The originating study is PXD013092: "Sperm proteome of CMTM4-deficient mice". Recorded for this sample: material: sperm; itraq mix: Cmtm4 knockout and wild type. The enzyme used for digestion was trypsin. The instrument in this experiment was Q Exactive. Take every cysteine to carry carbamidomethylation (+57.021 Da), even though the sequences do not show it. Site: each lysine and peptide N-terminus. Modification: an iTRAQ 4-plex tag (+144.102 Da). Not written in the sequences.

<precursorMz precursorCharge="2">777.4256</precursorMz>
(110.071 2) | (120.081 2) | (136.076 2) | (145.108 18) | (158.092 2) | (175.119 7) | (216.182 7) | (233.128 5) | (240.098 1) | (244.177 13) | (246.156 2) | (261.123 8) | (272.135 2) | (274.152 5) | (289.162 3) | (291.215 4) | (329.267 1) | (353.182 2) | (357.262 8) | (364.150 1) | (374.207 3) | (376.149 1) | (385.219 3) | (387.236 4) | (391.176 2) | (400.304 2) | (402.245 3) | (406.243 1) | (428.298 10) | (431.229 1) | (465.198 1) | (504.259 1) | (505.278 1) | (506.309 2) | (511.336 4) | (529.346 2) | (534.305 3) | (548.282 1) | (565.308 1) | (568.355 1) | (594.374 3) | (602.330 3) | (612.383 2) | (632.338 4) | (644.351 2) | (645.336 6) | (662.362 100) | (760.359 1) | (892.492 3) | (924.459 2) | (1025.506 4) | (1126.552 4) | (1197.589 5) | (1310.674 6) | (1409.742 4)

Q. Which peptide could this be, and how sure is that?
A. VLATTFDPYLGGR
Estimated probability: 99%

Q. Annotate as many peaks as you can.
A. 175.119 (y1), 289.162 (y3), 402.245 (y4), 565.308 (y5), 662.362 (y6), 924.459 (y8), 1025.506 (y9), 1126.552 (y10), 1197.589 (y11), 1310.674 (y12), 244.177 (b1), 357.262 (b2), 428.298 (b3), 529.346 (b4), 892.492 (b7), 158.092 (y1-NH3), 272.135 (y3-NH3), 385.219 (y4-NH3), 548.282 (y5-NH3), 645.336 (y6-NH3), 760.359 (y7-NH3), 511.336 (b4-H2O), 612.383 (b5-H2O), 216.182 (a1), 329.267 (a2), 400.304 (a3), 233.128 (internal PY-CO), 261.123 (internal PY), 364.150 (internal TFD), 374.207 (internal PYL), 376.149 (internal DPY), 431.229 (internal PYLG), 465.198 (internal TTFD), 120.081 (immonium F), 136.076 (immonium Y), 145.108 (tag ion)